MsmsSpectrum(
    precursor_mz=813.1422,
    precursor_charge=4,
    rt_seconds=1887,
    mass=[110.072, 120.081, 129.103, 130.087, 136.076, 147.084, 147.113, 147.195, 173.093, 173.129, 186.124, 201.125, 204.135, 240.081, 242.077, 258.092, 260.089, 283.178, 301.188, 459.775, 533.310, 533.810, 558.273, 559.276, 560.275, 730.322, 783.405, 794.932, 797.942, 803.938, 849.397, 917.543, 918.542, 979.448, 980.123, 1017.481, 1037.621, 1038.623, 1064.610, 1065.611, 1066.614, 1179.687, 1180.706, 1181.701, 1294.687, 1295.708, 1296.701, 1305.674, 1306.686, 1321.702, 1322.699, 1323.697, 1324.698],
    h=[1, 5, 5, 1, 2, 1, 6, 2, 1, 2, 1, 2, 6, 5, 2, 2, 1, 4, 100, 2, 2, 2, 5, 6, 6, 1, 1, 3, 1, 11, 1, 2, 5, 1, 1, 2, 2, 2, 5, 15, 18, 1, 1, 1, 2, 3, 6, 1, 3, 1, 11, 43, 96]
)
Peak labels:
  730.32 y6
  849.40 y14^2+
  979.45 y25^3+
  201.13 b2
  173.13 a2
  110.07 Imm-H
  136.08 Imm-Y
First choice: SIIGYEDHELPNAISTWKDNVHPDDMPR (possible)

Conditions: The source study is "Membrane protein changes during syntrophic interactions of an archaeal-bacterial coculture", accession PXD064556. Species in the dataset: Nitratidesulfovibrio vulgaris str. Hildenborough and Methanococcus maripaludis S2. Recorded for this sample: material: whole cells; medium: CCMA medium, anaerobic, 37 °C; time: stationary phase. The enzyme used for digestion was trypsin. How were the spectra acquired? On Orbitrap Exploris 480, using HCD.